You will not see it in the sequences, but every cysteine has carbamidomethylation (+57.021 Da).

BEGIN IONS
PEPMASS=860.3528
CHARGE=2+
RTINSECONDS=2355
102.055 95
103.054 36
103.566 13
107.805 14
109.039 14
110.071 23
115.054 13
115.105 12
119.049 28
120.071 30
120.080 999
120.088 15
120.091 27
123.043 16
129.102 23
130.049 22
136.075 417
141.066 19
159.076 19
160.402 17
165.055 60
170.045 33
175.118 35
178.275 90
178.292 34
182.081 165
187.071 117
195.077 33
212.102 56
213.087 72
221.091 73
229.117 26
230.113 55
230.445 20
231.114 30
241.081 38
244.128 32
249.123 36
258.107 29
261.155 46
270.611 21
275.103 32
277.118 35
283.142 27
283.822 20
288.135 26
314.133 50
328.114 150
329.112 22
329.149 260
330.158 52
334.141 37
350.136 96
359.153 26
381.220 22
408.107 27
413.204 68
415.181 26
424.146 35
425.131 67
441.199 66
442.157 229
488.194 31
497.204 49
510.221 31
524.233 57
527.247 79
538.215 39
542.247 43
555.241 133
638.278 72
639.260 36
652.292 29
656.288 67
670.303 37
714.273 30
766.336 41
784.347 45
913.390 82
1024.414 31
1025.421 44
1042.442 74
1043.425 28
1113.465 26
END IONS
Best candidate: NPDDITQEEYGEFY
Posterior probability: 0.99
Precursor error: -2.2 ppm | Share of listed intensity explained: 73% | Protein match: Heat shock protein HSP 90-beta (HSP90AB1, P08238)
Fragment matches: immonium E at 102.055; immonium F at 120.080; immonium Y at 136.075; internal GE-CO at 159.076; y1 at 182.081; internal GE at 187.071; b2-NH3 at 195.077; b2 at 212.102; internal PD at 213.087; internal YG at 221.091; internal DI at 229.117; internal TQ at 230.113; internal EF-CO at 249.123; internal QE at 258.107; internal EF at 277.118; internal PDD at 328.114; y2 at 329.149; internal GEF at 334.141; internal EYG at 350.136; internal TQE at 359.153; b4-H2O at 424.146; b4-NH3 at 425.131; internal PDDI at 441.199; b4 at 442.157; y4-H2O at 497.204; a5 at 527.247; b5-NH3 at 538.215; internal PDDIT at 542.247; b5 at 555.241; b6-H2O at 638.278; b6-NH3 at 639.260; b6 at 656.288; internal PDDITQ at 670.303; b7-H2O at 766.336; b7 at 784.347; b8 at 913.390; b9-H2O at 1024.414

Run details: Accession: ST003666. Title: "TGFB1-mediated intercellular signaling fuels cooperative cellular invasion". Source species: Homo sapiens. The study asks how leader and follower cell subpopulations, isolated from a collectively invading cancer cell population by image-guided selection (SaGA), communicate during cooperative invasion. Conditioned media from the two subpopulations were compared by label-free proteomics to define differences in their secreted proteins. Recorded for this sample: material: conditioned medium; strain: follower subpopulation. Enzymatic digestion was performed using trypsin. The instrument in this experiment was Thermo Orbitrap Fusion Lumos Tribrid; ions were fragmented by HCD.